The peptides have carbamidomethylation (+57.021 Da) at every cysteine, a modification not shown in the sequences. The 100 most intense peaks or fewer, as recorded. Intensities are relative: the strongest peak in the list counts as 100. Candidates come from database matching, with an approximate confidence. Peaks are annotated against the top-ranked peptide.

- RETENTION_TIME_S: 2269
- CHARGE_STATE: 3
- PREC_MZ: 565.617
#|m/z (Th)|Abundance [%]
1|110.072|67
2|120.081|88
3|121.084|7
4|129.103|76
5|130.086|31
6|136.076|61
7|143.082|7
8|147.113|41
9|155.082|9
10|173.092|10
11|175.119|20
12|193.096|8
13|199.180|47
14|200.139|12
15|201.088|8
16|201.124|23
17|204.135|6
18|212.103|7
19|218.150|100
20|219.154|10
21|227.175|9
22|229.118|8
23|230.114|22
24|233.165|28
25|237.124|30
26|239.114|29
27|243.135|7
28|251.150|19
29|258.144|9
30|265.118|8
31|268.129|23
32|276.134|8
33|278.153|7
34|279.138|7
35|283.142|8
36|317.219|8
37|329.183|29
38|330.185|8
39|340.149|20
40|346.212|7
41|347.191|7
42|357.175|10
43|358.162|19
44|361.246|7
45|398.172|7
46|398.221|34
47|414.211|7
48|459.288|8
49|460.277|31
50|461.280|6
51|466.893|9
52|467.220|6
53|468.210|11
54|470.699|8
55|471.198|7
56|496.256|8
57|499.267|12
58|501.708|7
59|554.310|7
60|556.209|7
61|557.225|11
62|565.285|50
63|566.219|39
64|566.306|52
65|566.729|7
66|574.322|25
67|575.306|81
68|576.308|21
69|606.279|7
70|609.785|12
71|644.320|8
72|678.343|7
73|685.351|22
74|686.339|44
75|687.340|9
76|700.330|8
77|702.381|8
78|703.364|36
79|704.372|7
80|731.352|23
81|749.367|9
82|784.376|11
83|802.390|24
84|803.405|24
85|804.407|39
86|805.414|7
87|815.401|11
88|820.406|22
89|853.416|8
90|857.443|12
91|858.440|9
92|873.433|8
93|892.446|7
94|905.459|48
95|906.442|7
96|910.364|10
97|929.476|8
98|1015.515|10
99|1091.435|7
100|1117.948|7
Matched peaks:
ion	m/z
y1	147.113
y2	218.150
y3	347.191
y4	460.277
y5	575.306
y6	703.364
y7	804.407
b3	398.221
b4	499.267
b6	749.367
b7	820.406
y1-18	129.103
y1-17	130.086
y2-18	200.139
y2-17	201.124
y3-18	329.183
y6-18	685.351
y6-17	686.339
y8-18	857.443
y9-17	929.476
y10-18	1015.515
b5-18	644.320
b6-18	731.352
b7-18	802.390
b8-18	873.433
b11-17(2+)	609.785
a2	233.165
int(AA)	143.082
int(AT-18)	155.082
int(AT)	173.092
int(Q(+0.98)A)	201.088
int(TQ-18)	212.103
int(DL)	229.118
int(TQ)	230.114
int(TY-28)	237.124
int(HT)	239.114
int(LQ(+0.98))	243.135
int(LH)	251.150
int(TY)	265.118
int(QDL)	357.175
int(DLQ(+0.98))	358.162
Imm-H	110.072
Imm-F	120.081
Imm-Y	136.076
Imm-F isotope	121.084
y2 isotope	219.154
y3-18 isotope	330.185
y4 isotope	461.280
y5 isotope	576.308
y6-17 isotope	687.340
y6 isotope	704.372
y7 isotope	805.414
y8-18 isotope	858.440
Shortlist:
1) FLHTYSAATQDLQ(+0.98)AK [95%]
Modifications: deamidation on Q13
Molecular formula: C76H115N19O25
Intensity explained: 67%
Bonds covered: 11 of 14
Protein match: GPI ethanolamine phosphate transferase 3, catalytic subunit (PIGO, Q8TEQ8)
Location: 377-391

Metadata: The sample was taken from Homo sapiens. The digestion used trypsin. Dissociation method: HCD.